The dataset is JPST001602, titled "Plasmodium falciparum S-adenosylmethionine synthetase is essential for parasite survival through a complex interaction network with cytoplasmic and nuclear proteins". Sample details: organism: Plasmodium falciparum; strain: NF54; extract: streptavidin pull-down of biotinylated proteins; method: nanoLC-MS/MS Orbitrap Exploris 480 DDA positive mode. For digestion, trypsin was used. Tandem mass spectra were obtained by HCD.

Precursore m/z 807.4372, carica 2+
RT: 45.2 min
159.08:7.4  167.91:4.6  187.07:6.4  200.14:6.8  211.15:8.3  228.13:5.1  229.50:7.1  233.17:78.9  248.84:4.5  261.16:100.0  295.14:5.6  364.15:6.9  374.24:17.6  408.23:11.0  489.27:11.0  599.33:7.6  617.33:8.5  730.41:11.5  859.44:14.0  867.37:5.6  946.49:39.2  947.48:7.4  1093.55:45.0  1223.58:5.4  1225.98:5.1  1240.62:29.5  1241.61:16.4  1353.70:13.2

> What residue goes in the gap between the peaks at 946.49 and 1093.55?
For a gap of 147.06, the match is phenylalanine (F), with residue mass 147.07.

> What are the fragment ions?
m/z 489.27: y4
m/z 730.41: y6 +IQ
m/z 946.49: y8 +SE
m/z 1093.55: y9 +F
m/z 1240.62: y10 +F
m/z 1353.70: y11 +L
m/z 261.16: b2 +LF
m/z 374.24: b3 +L
m/z 233.17: a2
m/z 408.23: internal FLF

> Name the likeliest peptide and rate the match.
LFLFFSEIQNDIK (very strong)

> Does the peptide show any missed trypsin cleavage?
Count: 0.

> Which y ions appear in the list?
y4, y6, y8, y9, y10 and y11.